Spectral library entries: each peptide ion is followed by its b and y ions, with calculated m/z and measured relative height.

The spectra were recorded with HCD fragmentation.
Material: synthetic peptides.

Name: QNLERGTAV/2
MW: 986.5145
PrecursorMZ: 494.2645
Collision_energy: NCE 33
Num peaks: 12
118.086 579 y1
189.123 390 y2
243.109 170 b2
356.193 40 b3
435.725 400 b8++
503.294 270 y5
632.336 659 y6
698.358 30 b6
745.420 999 y7
799.406 90 b7
859.463 539 y8
870.443 240 b8

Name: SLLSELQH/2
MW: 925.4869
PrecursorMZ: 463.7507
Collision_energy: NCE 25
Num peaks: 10
156.077 100 y1
201.123 659 b2
284.135 50 y2
314.207 100 b3
363.693 180 y6++
397.219 80 y3
401.239 20 b4
526.262 120 y4
613.294 769 y5
726.378 999 y6

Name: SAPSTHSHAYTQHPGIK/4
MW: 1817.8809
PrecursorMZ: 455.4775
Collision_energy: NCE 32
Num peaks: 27
147.113 170 y1
159.076 450 b2
207.639 200 y4++
260.197 60 y2
276.169 50 y5++
317.218 140 y3
384.537 40 y10+++
390.722 50 y7++
413.547 40 y11+++
414.271 999 y4
459.234 90 y12+++
472.253 60 y8++
492.916 80 y13+++
507.772 90 y9++
521.927 280 y14+++
551.330 150 y5
554.278 350 y15+++
576.301 100 y10++
619.817 130 y11++
679.389 80 y6
688.347 110 y12++
738.871 130 y13++
780.436 240 y7
782.387 310 y14++
943.500 190 y8
1014.537 140 y9
1238.628 40 y11

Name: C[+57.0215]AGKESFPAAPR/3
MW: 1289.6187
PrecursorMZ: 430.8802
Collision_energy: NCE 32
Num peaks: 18
175.119 140 y1
232.075 90 b2
256.153 470 y5++
272.172 110 y2
289.096 50 b3
317.137 20 b6++
329.687 30 y6++
343.209 200 y3
414.246 599 y4
501.772 30 y9++
511.299 999 y5
530.283 10 y10++
546.234 30 b5
633.266 70 b6
658.367 70 y6
745.399 60 y7
780.334 30 b7
874.442 40 y8

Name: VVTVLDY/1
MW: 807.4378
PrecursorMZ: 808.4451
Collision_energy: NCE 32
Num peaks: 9
182.081 127 y1
199.144 506 b2
297.108 225 y2
300.192 999 b3
399.260 281 b4
410.192 155 y3
509.261 14 y4
512.344 56 b5
627.371 14 b6

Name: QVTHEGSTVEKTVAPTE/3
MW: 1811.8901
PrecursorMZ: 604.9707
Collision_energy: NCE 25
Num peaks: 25
148.060 999 y1
228.134 50 b2
249.108 202 y2
329.182 30 b3
346.161 787 y3
370.172 10 b7++
420.696 50 b8++
466.241 20 b4
470.230 10 b9++
516.266 111 y5
534.751 30 b10++
595.283 50 b5
649.323 91 b12++
652.305 20 b6
698.857 151 b13++
734.376 706 b14++
739.337 61 b7
745.409 50 y7
782.902 61 b15++
793.389 50 y15++
840.385 91 b8
874.452 161 y8
939.453 71 b9
973.520 30 y9
1068.496 121 b10

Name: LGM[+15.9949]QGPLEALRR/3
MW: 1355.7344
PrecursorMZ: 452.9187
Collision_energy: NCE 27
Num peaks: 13
171.113 80 b2
175.119 40 y1
258.174 30 y4++
318.148 50 b3
322.696 10 y5++
427.764 110 y7++
446.207 10 b4
456.275 480 y8++
515.341 20 y4
520.304 440 y9++
593.822 290 y10++
622.332 999 y11++
644.384 20 y5

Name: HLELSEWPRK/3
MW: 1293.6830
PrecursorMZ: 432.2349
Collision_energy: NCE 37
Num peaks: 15
147.113 38 y1
200.637 63 y3++
251.150 696 b2
293.677 13 y4++
303.214 76 y2
380.193 443 b3
400.267 999 y3
458.256 190 y7++
493.277 215 b4
580.309 89 b5
586.346 329 y4
709.352 63 b6
715.389 101 y5
802.421 101 y6
915.505 38 y7

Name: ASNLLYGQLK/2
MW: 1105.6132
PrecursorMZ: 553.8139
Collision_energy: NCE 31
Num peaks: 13
147.113 60 y1
159.076 110 b2
260.197 120 y2
273.119 410 b3
386.203 200 b4
388.255 40 y3
445.277 410 y4
499.287 50 b5
608.340 999 y5
721.424 949 y6
834.508 250 y7
948.551 160 y8
1035.583 30 y9

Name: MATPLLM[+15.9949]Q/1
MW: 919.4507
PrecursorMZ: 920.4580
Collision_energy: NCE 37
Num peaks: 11
147.076 220 y1
203.085 270 b2
294.112 999 y2
304.133 240 b3
401.185 40 b4
407.196 260 y3
514.269 70 b5
520.280 30 y4
617.333 270 y5
627.353 20 b6
718.380 20 y6